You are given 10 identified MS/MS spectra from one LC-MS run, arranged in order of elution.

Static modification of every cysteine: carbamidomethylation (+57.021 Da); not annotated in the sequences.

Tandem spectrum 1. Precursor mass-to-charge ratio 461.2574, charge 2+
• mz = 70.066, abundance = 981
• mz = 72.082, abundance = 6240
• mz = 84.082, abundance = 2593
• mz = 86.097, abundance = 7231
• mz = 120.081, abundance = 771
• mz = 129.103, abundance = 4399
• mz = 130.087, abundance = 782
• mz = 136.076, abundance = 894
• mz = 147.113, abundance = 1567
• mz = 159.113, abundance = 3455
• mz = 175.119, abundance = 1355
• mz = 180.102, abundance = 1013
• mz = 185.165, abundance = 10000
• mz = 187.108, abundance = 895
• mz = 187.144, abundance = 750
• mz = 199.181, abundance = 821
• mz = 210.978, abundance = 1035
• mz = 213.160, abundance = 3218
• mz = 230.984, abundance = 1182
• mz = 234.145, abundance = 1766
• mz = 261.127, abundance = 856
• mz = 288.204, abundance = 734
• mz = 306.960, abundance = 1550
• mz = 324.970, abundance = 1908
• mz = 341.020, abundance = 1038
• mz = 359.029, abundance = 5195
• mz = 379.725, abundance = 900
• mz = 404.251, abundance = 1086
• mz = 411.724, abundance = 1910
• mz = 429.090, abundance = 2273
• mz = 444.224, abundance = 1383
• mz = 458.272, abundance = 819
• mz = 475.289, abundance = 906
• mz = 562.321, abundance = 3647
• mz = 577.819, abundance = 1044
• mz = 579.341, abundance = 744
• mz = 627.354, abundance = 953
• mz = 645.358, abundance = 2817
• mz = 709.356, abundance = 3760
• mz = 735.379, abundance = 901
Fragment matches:
ion	m/z
a2	185.165
immonium L/I	86.097
immonium V	72.082
y1-H2O	129.103
y7	709.356
y6	562.321
b2	213.160
y7-CH4SO	645.358
immonium K-NH3	84.082
y8++	411.724
y2	234.145
y1	147.113
y4	404.251
y5	475.289
y8-CH4SO++	379.725
internal-LM[+15.9949]	261.127
y1-NH3	130.087
Assignment: VLM[+15.9949]SAGLSK, secure
Bonds covered: 7 of 8; Taxon: Ectocarpus siliculosus

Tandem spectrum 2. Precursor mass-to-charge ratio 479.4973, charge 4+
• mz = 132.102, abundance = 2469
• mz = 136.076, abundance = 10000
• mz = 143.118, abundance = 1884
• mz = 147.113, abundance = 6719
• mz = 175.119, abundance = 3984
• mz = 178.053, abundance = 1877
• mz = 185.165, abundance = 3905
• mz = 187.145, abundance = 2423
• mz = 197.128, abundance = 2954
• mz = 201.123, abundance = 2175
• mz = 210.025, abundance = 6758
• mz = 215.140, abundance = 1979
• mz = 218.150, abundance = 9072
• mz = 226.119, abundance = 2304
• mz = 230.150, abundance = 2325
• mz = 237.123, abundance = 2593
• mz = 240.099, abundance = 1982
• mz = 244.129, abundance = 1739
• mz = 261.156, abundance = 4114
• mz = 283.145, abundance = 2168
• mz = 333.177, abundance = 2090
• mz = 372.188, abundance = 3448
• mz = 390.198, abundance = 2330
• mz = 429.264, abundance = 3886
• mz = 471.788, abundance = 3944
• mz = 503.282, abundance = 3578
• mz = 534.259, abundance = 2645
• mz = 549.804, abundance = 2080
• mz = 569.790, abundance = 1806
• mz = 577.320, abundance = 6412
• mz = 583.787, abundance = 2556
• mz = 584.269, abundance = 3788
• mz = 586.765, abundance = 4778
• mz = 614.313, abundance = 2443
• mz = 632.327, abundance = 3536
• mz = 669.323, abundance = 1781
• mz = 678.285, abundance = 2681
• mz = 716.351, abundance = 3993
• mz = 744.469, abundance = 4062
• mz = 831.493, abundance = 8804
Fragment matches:
ion	m/z
y1	147.113
y2	261.156
b5-H2O	584.269
y4	503.282
y5	632.327
y3-H2O	372.188
b9-H2O++	534.259
b10-H2O++	583.787
y5-H2O	614.313
y3	390.198
b2-H2O	240.099
b4++	244.129
Assignment: EQTKDPEKEVVEIENK, probable
Bonds covered: 6 of 15

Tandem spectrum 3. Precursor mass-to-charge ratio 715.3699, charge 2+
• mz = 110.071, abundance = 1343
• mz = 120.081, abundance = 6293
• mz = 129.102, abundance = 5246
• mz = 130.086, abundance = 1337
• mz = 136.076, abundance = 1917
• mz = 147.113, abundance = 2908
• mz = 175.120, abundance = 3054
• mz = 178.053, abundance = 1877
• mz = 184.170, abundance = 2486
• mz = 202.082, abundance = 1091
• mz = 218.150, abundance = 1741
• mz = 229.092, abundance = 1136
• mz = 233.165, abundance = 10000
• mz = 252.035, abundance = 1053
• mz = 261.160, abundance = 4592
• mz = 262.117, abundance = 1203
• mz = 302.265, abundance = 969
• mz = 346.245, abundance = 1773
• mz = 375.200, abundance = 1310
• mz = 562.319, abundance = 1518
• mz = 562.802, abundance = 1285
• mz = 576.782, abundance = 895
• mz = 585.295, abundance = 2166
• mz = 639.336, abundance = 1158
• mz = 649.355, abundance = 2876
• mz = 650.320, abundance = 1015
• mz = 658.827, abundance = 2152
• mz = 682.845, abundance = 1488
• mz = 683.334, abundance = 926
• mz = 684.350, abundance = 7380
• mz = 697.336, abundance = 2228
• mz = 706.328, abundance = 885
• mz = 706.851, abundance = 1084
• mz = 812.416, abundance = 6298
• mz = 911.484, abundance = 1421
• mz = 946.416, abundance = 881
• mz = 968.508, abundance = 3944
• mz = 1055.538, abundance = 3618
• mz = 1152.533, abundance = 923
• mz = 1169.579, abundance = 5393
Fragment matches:
ion	m/z
a2	233.165
y7	812.416
immonium F	120.081
y11	1169.579
y1-H2O	129.102
b2	261.160
y9	968.508
y10	1055.538
y1	147.113
y6	649.355
y11++	585.295
y12++	658.827
immonium Y	136.076
y3	346.245
y2	218.150
y5	562.319
y8	911.484
y1-NH3	130.086
b3	375.200
internal-FN	262.117
internal-NS	202.082
precursor-NH3++	706.851
y12-NH3++	650.320
y11-NH3++	576.782
Assignment: LFNSGVYSTDKAK, secure
Bonds covered: 11 of 12; Taxon: Ectocarpus siliculosus

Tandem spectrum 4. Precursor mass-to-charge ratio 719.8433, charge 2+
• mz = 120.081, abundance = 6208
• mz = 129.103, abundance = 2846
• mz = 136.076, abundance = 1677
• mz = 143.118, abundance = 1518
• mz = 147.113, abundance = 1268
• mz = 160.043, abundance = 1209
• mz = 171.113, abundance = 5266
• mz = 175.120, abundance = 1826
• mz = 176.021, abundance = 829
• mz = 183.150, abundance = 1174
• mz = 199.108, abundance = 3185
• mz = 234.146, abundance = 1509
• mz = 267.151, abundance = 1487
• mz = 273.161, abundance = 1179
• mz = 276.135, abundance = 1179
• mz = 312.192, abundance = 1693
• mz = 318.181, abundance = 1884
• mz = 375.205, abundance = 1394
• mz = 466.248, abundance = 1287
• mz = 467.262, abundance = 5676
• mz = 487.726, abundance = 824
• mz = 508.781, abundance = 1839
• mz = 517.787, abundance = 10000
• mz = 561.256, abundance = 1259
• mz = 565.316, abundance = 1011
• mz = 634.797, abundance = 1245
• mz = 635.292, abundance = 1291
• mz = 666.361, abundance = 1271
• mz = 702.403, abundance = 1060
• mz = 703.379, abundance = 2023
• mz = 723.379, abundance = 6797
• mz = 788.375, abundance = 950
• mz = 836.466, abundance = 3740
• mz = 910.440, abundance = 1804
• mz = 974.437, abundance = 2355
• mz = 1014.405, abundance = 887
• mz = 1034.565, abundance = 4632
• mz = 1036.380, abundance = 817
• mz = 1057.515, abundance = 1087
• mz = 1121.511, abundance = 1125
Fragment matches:
ion	m/z
immonium F	120.081
b2	171.113
y1-H2O	129.103
y9	974.437
b3	318.181
y9-CH4SO	910.440
a2	143.118
y2	234.146
y1	147.113
y10++	561.256
y11++	634.797
y10	1121.511
y10-CH4SO	1057.515
y7	788.375
y9++	487.726
Assignment: VAFFGEGNHM[+15.9949]VSK, secure
Bonds covered: 6 of 12; Taxon: Ectocarpus siliculosus

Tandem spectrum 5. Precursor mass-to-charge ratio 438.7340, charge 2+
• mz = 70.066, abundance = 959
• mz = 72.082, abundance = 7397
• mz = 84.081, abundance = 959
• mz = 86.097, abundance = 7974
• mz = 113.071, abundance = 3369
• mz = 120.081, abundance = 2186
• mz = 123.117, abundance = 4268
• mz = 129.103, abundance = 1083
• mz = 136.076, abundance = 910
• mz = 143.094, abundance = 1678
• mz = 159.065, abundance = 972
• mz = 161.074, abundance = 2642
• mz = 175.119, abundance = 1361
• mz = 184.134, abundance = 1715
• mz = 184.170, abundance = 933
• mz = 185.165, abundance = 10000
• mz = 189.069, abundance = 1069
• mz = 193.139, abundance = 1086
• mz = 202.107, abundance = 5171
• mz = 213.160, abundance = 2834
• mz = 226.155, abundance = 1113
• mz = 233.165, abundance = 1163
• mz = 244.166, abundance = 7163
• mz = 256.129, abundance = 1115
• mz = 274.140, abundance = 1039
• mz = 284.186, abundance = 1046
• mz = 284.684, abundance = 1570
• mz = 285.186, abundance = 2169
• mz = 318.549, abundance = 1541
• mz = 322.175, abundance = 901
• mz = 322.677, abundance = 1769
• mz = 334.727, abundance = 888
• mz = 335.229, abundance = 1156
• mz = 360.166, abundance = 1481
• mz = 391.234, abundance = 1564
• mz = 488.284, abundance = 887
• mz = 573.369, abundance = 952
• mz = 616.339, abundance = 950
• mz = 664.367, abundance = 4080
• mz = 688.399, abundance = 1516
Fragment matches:
ion	m/z
immonium L/I	86.097
a2	161.074
y6	688.399
y1	175.119
b2	189.069
y5	573.369
Assignment: GMDTLLAR, probable
Bonds covered: 3 of 7; Taxon: Ectocarpus siliculosus

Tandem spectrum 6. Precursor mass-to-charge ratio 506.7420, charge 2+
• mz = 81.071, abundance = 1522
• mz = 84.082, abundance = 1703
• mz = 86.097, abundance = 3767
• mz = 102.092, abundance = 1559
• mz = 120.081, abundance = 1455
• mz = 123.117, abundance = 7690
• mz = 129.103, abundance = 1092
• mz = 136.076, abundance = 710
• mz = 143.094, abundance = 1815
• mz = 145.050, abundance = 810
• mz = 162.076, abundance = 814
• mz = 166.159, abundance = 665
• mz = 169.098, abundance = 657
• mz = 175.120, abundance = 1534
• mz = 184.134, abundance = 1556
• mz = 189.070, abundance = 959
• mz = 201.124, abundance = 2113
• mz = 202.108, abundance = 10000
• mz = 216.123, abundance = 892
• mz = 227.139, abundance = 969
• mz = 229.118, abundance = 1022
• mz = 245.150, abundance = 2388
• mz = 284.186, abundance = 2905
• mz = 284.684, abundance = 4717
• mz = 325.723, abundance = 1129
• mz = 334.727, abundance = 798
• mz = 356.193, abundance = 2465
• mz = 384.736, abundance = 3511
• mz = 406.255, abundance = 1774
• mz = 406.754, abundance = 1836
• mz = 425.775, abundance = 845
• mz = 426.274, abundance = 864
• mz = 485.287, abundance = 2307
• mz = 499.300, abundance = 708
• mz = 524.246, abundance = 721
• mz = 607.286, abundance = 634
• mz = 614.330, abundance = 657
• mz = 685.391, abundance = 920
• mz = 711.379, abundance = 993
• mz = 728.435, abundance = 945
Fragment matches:
ion	m/z
immonium L/I	86.097
a2	201.124
y1	175.120
b2	229.118
y4	524.246
immonium Y	136.076
y5-CH4SO	607.286
Assignment: DLLM[+15.9949]AYDR, probable
Bonds covered: 3 of 7; Taxon: Ectocarpus siliculosus

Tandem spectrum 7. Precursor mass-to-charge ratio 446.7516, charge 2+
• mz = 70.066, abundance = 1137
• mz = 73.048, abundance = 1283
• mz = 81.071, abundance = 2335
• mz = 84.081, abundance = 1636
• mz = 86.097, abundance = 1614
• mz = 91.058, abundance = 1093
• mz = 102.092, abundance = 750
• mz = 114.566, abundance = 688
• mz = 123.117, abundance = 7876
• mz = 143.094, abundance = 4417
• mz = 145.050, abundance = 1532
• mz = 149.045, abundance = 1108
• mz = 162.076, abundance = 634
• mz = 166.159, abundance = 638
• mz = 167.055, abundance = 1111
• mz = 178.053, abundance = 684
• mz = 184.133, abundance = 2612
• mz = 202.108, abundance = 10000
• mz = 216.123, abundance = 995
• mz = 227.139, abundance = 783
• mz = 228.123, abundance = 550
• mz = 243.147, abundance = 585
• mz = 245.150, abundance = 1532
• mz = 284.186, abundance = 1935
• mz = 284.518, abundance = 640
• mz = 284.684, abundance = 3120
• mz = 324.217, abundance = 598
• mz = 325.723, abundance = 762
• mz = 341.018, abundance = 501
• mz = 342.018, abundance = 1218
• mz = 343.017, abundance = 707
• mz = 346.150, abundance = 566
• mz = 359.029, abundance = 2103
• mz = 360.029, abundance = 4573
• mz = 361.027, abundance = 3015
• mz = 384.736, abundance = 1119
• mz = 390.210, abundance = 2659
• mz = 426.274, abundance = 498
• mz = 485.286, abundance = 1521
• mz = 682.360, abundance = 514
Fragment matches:
ion	m/z
y7++	390.210
immonium K-NH3	84.081
immonium L/I	86.097
immonium P	70.066
y6	682.360
Assignment: LPGMLSFK, probable
Bonds covered: 2 of 7; Taxon: Ectocarpus siliculosus

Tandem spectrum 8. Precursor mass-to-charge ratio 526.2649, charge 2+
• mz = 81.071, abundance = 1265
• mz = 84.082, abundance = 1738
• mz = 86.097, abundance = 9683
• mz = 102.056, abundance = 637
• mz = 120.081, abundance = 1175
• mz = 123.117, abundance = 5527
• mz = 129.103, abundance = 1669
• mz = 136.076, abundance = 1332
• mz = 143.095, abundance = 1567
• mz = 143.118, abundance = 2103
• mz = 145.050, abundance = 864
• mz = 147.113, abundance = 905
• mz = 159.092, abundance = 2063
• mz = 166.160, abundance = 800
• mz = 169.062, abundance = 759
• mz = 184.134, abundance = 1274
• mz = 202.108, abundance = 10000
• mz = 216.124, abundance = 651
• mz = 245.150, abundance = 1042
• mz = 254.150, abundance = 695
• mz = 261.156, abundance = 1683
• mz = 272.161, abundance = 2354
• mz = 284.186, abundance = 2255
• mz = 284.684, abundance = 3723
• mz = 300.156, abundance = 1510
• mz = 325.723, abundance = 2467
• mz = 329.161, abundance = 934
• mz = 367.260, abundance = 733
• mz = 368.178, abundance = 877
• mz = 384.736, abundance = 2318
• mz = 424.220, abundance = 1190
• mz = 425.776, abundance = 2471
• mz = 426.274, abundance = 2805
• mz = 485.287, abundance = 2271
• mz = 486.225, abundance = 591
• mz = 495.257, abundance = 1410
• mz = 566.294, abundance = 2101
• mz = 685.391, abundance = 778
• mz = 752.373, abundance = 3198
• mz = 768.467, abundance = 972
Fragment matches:
ion	m/z
immonium L/I	86.097
y6	752.373
a3	272.161
y5	566.294
immonium W	159.092
immonium K-NH3	84.082
y2	261.156
y1-H2O	129.103
b3	300.156
y4	495.257
immonium Y	136.076
y3	424.220
internal-WAA	329.161
y1	147.113
y6-NH3++	368.178
b2-H2O	169.062
a1	102.056
Assignment: [+42.0106]-SGIWAAYNK, secure
Bonds covered: 6 of 8; Taxon: Ectocarpus siliculosus

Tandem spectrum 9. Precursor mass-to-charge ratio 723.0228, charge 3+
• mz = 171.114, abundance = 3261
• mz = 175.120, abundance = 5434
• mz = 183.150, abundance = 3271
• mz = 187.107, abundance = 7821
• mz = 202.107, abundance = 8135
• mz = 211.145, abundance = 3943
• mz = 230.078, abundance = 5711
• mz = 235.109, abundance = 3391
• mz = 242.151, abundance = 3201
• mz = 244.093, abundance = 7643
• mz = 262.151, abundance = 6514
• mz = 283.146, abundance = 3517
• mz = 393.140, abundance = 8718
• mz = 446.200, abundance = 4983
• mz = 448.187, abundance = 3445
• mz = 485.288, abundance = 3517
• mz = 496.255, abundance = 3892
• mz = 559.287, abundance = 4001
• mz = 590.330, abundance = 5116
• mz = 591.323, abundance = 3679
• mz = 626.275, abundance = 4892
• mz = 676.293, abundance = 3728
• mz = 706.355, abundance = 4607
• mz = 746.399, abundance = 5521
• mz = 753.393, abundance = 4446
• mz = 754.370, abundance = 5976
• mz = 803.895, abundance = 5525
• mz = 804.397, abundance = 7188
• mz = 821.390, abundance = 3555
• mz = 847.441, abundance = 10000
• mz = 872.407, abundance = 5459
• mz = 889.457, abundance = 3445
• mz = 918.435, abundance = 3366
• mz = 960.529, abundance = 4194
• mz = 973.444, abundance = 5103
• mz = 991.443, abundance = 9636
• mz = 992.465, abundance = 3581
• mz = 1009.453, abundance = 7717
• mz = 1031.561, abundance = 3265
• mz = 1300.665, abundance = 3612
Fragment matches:
ion	m/z
y7	847.441
b3	244.093
y14++ isotope	804.397
y2	262.151
y13++	754.370
y14++	803.895
y6	746.399
y1	175.120
y8	960.529
y4	496.255
y5-H2O	591.323
b5	448.187
y9	1031.561
Assignment: AGDFGIVMEDTAITHLSFSR, secure
Bonds covered: 11 of 19; Taxon: Ectocarpus siliculosus

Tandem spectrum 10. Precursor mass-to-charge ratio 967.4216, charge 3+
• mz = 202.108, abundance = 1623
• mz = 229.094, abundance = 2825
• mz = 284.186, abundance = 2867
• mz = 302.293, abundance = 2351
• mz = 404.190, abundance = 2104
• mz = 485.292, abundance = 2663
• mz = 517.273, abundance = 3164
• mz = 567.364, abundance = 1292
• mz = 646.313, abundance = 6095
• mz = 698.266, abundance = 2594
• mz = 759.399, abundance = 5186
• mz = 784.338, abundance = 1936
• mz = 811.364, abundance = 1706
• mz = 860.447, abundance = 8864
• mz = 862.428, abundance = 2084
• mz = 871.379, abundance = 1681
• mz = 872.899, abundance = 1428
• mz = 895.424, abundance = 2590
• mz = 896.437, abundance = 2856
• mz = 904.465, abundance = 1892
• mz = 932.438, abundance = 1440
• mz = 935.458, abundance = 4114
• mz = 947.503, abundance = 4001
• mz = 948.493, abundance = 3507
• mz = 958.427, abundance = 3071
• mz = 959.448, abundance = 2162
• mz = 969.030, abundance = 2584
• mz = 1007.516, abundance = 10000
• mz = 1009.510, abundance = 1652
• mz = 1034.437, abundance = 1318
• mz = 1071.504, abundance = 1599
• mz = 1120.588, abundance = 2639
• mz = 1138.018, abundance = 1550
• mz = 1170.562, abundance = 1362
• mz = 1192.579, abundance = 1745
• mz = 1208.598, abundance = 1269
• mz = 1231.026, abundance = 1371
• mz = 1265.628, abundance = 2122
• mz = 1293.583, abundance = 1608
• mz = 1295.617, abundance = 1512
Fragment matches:
ion	m/z
y8	1007.516
y7	860.447
y5	646.313
y6	759.399
y4	517.273
y9	1120.588
y3	404.190
b7	784.338
b8	871.379
b9	1034.437
Assignment: LVDPDDESYEEDNDGSLFTIELNDR, probable
Bonds covered: 10 of 24; Taxon: Ectocarpus siliculosus

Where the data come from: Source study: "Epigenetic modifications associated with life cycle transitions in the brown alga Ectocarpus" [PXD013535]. The sample material stems from Ectocarpus siliculosus. Recorded for this sample: strain: Ec32; material: histones from isolated nuclei; extract: acid-extracted histones, SDS-PAGE gel band, protease digest. Protein digestion was performed with trypsin. For these measurements the instrument was Q Exactive HF-X and fragmentation was done by HCD.